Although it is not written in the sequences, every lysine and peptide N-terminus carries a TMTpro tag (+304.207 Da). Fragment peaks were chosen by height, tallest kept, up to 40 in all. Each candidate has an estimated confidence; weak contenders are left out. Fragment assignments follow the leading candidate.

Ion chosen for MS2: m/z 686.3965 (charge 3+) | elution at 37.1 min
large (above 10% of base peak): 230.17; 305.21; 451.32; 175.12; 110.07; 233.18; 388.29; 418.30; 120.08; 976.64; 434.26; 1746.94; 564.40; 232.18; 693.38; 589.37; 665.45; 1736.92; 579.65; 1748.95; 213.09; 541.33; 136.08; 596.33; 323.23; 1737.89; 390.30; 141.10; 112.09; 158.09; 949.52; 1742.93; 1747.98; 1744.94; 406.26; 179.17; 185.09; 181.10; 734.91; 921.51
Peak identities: {"y1": 175.12, "y5": 589.37, "b1": 434.26, "b8++": 734.91, "y1-NH3": 158.09, "a1": 406.26, "imm. R-NH3": 112.09, "intact tag": 305.21}
Peptide call: EIGTSDKEILTSR 0.90
Formula: C76[13C]14H155N19[15N]4O30
Precursor mass error: +0.7 ppm
Matched intensity: 24%
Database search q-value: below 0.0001
Protein: Polyribonucleotide nucleotidyltransferase 1, mitochondrial (PNPT1, Q8TCS8)
Species: Homo sapiens
Precursor neutral mass: 2056.168 Da
Order not shown by the fragments: I2-E8, I9-S12

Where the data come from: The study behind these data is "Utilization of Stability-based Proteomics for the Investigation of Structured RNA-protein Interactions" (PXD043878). The material is from Homo sapiens. Experimental condition: strain: LNCaP; material: nuclear lysate. Proteolytic enzyme: trypsin. Fragmentation: HCD; instrument: Orbitrap Exploris 480.